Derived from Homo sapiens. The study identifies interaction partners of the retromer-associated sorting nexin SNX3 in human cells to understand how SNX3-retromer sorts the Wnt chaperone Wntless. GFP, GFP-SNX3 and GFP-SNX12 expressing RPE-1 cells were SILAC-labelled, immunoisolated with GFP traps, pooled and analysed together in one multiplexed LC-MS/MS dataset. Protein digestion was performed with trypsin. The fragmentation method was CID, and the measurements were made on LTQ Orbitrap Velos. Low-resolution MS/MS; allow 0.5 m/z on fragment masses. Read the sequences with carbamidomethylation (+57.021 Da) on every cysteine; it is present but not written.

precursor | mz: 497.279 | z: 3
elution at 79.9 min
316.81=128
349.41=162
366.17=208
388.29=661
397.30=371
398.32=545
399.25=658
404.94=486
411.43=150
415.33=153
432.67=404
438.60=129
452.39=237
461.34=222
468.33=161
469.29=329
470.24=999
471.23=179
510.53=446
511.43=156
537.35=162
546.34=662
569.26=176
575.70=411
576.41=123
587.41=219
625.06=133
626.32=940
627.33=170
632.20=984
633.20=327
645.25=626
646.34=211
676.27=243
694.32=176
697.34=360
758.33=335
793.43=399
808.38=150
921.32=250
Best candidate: R[+6.0201]IDDSTVAGVAFAR[+6.0201] (0.90)
Modified residues: a heavy SILAC label on R1 and a heavy SILAC label on R14 | Theoretical neutral mass: 1488.8087 Da | Matched intensity: 54% | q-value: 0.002 | Species: Homo sapiens | Measured neutral mass: 1488.815 Da | Order not fixed by the main ion series: R1-T6, F12-R14
Assigned peaks: y3+ = 399.25, y4+ = 470.24, y5+ = 569.26, y6+ = 626.32, y7+ = 697.34, y7++ = 349.41, b6+ = 694.32, b7+ = 793.43, b7++ = 397.30, b8++ = 432.67, b9+ = 921.32, b9++ = 461.34, b11++ = 546.34, b6-H2O+ = 676.27, b7-H2O++ = 388.29, b9-H2O++ = 452.39, b11-H2O++ = 537.35, y4+ iso1 = 471.23, y6+ iso1 = 627.33